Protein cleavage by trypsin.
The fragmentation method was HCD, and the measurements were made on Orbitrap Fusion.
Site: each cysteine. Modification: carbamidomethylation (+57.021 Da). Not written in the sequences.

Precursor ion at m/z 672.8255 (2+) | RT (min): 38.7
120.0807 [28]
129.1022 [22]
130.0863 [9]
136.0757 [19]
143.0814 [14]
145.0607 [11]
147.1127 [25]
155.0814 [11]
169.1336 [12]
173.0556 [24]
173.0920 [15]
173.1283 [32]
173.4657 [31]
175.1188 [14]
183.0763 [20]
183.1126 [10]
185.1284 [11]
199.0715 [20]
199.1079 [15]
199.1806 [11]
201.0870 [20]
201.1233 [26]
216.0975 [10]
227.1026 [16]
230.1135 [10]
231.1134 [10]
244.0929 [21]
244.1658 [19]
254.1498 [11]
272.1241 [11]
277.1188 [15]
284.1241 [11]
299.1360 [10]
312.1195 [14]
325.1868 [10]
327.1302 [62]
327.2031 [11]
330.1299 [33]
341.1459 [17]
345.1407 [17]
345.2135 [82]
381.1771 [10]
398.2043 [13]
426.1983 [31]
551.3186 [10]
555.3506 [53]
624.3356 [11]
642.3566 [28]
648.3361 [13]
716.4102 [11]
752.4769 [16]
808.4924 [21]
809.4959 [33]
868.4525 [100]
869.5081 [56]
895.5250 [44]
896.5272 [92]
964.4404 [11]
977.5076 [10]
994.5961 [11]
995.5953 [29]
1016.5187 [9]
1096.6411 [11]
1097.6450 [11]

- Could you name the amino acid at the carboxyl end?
  Arginine, i.e. R.

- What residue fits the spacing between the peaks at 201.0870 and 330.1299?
  Gap 129.0429: glutamate (E), residue mass 129.0426.

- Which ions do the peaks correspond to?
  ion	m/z
y1 +R	175.12
y5	642.36
y7 +PE	868.45
b2 +EA	201.09
b3 +E	330.13
b2-H2O	183.08
b3-H2O	312.12
a2	173.09
immonium F	120.08

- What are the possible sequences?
  EAEFPEPEQIR - 0.99

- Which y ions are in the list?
  y1, y5 and y7.